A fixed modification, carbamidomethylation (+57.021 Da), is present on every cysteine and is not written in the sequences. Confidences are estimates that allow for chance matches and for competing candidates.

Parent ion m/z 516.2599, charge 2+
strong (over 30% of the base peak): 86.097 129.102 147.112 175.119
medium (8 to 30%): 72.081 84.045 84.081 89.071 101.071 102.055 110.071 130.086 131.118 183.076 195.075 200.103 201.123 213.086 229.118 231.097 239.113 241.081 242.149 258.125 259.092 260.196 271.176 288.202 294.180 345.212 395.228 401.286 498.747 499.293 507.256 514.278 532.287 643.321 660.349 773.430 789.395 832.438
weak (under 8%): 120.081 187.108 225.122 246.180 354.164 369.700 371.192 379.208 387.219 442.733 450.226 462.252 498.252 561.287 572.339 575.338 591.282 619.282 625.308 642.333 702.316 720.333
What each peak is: {"84.045": "Imm-E-H2O", "84.081": "Imm-K-NH3", "86.097": "Imm-L/I", "101.071": "Imm-Q", "102.055": "a_1+", "110.071": "Imm-H", "120.081": "Imm-F", "129.102": "y_1-H2O+", "130.086": "y_1-NH3+", "147.112": "y_1+", "231.097": "a_2+", "239.113": "int. HT", "241.081": "b_2-H2O+", "242.149": "int. LQ", "259.092": "b_2+", "294.180": "y_2+", "354.164": "b_3-H2O+", "371.192": "int. ELQ", "379.208": "int. LQH", "387.219": "y_6++", "395.228": "y_3+", "442.733": "y_7-H2O++", "507.256": "prec-H2O++", "514.278": "y_4-H2O+", "532.287": "y_4+", "619.282": "b_5-H2O+", "642.333": "y_5-H2O+", "643.321": "y_5-NH3+", "660.349": "y_5+", "720.333": "b_6-H2O+", "773.430": "y_6+"}
Ranked matches:
1. EELQHTFK	0.99
Monoisotopic mass: 1030.5084 Da | Matched intensity: 61% | Bonds covered: 6 of 7 | Source protein: Lamin-B2 (lmnb2, B3DFN3) | Residues: 256-263 | Neutral mass: 1030.505 Da

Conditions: Taxon: Danio rerio. Conditions of this sample: material: whole brain homogenate. The digestion used trypsin. Instrument used: Q Exactive.